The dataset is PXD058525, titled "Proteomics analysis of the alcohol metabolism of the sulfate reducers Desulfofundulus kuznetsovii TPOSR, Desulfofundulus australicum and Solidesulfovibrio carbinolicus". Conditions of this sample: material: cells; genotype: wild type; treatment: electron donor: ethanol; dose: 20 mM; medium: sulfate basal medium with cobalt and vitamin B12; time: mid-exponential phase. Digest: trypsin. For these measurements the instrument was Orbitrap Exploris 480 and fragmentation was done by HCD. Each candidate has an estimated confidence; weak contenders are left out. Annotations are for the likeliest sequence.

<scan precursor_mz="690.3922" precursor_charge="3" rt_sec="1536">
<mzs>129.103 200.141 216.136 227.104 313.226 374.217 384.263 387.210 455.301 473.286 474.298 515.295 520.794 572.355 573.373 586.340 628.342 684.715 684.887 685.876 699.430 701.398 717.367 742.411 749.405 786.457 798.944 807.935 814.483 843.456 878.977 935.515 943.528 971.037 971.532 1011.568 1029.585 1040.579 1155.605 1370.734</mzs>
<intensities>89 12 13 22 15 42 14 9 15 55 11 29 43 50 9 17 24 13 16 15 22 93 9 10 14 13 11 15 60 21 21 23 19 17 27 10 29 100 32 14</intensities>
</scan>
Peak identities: 374.22 -> y4; 473.29 -> y5 +V; 572.36 -> y6 +V; 701.40 -> y7 +E; 814.48 -> y8 +I; 943.53 -> y9 +E; 1040.58 -> y10 +P; 520.79 -> y10 2+; 1155.61 -> y11 +D; 1370.73 -> y13 +SK; 685.88 -> y13 2+; 742.41 -> y14 2+ +L; 807.94 -> y15 2+ +M; 843.46 -> y16 2+ +A; 878.98 -> y17 2+ +A; 935.52 -> y18 2+ +L; 971.04 -> y19 2+ +A; 200.14 -> b2 +KA; 313.23 -> b3 +L; 384.26 -> b4 +A; 455.30 -> b5 +A; 586.34 -> b6 +M; 699.43 -> b7 +L; 786.46 -> b8 +S; 1029.59 -> b10 +KD; 515.30 -> b10 2+; 628.34 -> b12 2+ +PE; 684.89 -> b13 2+ +I; 749.41 -> b14 2+ +E; 798.94 -> b15 2+ +V; 1011.57 -> b10-H2O; 684.72 -> prec-NH3 3+; 216.14 -> internal-SK; 227.10 -> internal-PE; 387.21 -> internal-LAAM; 971.53 -> y19 2+ iso1
Proposed peptide: KALAAMLSKDPEIEVVGAAR
Confidence: secure, 99%
Mods: none
Calculated monoisotopic mass: 2068.1351 Da
Error: +9.5 ppm
Matched intensity: 89%
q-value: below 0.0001
Source protein: Protein-glutamate methylesterase/protein-glutamine glutaminase (cheB, A0A4P6HJA2)
Neutral mass: 2068.155 Da